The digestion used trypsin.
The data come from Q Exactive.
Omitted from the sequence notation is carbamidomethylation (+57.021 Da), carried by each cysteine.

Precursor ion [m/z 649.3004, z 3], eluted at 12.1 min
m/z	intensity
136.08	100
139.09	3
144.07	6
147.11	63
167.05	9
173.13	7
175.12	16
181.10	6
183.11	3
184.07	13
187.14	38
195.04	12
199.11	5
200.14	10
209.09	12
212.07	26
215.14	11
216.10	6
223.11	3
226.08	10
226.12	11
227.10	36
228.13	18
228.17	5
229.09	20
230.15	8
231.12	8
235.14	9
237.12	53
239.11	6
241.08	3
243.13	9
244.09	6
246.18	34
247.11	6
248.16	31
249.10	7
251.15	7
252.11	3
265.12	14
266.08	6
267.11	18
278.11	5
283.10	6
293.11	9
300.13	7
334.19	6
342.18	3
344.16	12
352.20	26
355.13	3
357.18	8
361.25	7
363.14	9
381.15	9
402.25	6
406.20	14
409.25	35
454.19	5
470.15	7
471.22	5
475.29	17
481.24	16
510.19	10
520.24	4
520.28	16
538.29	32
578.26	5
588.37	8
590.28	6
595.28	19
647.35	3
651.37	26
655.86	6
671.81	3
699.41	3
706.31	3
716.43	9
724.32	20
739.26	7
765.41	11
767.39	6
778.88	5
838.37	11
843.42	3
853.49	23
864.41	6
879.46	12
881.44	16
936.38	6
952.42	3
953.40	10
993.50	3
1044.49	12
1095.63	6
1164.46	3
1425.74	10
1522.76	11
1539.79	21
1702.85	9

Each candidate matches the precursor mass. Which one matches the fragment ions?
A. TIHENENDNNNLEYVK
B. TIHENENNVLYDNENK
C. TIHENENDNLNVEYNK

It's A: TIHENENDNNNLEYVK. Matches (b and y ions) = 15 for A, 8 for B and 10 for C.

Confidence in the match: firm, 99%
Peak assignments:
136.08  Y immonium
147.11  y1
187.14  a2
200.14  internal NL-CO
215.14  b2
216.10  internal EN-CO
226.08  internal EN-H2O
228.13  internal NL
228.17  y2-H2O
229.09  internal NN
239.11  internal HE-CO
243.13  internal LE
244.09  internal EN
246.18  y2
249.10  internal HE-H2O
251.15  internal IH
265.12  internal EY-CO
267.11  internal HE
293.11  internal EY
334.19  b3-H2O
342.18  internal NNL
352.20  b3
357.18  internal NLE
363.14  internal HEN-H2O
381.15  internal HEN
406.20  internal LEY
409.25  y3
471.22  internal NNLE
481.24  b4
510.19  internal HENE
520.24  internal NLEY
520.28  y4-H2O
538.29  y4
578.26  b5-NH3
595.28  b5
651.37  y5
706.31  b6-H2O
724.32  b6
765.41  y6
838.37  b7
879.46  y7
936.38  b8-NH3
953.40  b8
993.50  y8
1164.46  b10-NH3